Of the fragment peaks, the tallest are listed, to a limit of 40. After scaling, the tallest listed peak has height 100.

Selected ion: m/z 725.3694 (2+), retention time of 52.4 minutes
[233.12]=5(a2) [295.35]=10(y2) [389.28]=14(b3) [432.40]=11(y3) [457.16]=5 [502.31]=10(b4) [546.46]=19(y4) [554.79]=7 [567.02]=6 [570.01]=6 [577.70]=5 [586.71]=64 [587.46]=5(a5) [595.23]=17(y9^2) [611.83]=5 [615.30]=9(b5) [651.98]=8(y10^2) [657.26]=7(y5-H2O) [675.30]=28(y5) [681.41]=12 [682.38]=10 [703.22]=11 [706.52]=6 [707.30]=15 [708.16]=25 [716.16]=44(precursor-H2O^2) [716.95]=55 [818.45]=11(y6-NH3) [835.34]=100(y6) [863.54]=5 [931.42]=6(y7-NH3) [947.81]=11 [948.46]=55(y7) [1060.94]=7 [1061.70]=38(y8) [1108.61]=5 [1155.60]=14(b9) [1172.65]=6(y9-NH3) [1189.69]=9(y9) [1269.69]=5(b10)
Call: FLQLLC(+57.02)ENHNR(+6.02) - 99%
Monoisotopic mass: 1448.7290 Da
Neutral mass: 1448.724 Da

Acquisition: The sample comes from Mus musculus. Experimental condition: strain: TtT/GF; material: cultured cells; silac mix: vehicle (light) and TGFβ (heavy); fraction: fraction 14. Proteolytic enzyme: trypsin. Acquired on LTQ Orbitrap. Fragment tolerance: 0.5 m/z.